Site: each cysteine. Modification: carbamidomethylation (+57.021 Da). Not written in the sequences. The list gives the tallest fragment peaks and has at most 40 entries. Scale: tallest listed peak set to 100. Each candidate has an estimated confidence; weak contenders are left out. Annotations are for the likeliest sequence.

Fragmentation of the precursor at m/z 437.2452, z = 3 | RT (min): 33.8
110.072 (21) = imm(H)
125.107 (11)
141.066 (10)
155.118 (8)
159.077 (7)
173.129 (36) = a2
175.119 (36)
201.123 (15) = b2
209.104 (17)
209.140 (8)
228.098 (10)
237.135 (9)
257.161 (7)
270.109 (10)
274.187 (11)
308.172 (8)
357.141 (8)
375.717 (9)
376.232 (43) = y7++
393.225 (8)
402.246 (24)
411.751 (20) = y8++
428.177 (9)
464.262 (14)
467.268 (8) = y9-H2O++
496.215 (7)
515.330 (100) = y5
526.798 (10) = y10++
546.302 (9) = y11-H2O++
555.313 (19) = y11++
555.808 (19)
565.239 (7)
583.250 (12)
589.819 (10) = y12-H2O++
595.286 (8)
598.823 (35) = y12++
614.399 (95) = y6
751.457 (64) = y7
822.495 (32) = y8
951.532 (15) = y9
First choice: LSGTEAHVLGLVN 90%
Modifications: none
Molecular formula: C57H96N16O19
Precursor error: +7.6 ppm
Protein: Enoyl-CoA hydratase domain-containing protein 2, mitochondrial (ECHDC2, Q86YB7)
Protein positions: 196-208
Taxon: Homo sapiens
Precursor neutral mass: 1308.714 Da

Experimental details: This sample is of Homo sapiens origin. Fragmentation method: HCD.